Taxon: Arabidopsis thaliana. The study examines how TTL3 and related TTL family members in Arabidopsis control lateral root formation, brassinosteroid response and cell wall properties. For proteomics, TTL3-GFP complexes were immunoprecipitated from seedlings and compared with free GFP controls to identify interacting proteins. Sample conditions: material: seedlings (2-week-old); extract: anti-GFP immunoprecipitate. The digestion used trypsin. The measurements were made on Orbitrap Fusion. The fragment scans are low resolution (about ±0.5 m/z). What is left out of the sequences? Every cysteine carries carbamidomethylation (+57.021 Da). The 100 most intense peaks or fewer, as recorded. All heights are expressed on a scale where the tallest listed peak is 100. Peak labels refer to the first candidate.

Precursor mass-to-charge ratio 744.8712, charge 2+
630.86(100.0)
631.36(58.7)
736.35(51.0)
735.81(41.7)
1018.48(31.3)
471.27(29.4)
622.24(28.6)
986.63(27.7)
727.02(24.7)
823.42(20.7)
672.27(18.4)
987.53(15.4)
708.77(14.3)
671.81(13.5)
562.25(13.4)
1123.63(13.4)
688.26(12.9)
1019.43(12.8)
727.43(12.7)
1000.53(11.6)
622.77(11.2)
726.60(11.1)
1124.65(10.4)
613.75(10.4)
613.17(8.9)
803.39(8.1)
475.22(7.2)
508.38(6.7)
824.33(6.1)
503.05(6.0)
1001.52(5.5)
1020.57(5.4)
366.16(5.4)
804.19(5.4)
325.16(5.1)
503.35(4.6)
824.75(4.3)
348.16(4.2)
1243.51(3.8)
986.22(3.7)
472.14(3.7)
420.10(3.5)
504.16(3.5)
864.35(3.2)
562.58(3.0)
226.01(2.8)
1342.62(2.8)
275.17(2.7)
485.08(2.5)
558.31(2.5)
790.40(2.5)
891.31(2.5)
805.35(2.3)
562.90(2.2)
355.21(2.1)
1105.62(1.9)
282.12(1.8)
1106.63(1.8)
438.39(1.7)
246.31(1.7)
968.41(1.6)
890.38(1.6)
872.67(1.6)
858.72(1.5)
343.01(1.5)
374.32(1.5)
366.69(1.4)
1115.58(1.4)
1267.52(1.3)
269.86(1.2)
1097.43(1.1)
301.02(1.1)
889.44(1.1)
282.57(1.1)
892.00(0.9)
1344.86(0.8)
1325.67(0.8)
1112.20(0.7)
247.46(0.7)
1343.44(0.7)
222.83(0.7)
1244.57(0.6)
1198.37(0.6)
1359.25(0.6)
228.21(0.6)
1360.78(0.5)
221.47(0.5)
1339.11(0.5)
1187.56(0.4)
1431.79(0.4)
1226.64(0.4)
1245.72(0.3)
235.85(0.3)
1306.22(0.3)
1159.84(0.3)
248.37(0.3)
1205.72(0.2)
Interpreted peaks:
471.27: y4
823.42: y7
986.63: y8
1123.63: y9
562.25: y9++
630.86: y10++
688.26: y11++
366.16: b3
503.35: b4
803.39: b6
1018.48: b8
558.31: b9++
1243.51: b10
1342.62: b11
671.81: b11++
348.16: b3-H2O
1000.53: b8-H2O
475.22: a4
736.35: prec-H2O++
472.14: y4 isotope
804.19: b6 isotope
824.33: y7 isotope
987.53: y8 isotope
1019.43: b8 isotope
1124.65: y9 isotope
1244.57: b10 isotope
1343.44: b11 isotope
Best hit: LDHHYHSQPQVK
Conf.: secure
Mods: none; Elemental formula: C66H97N21O19; Calculated monoisotopic mass: 1487.7270 Da; Precursor error: +0.6 ppm; Backbone bonds with an ion: 10 of 11; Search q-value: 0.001; Order not shown by the fragments: S7-Q8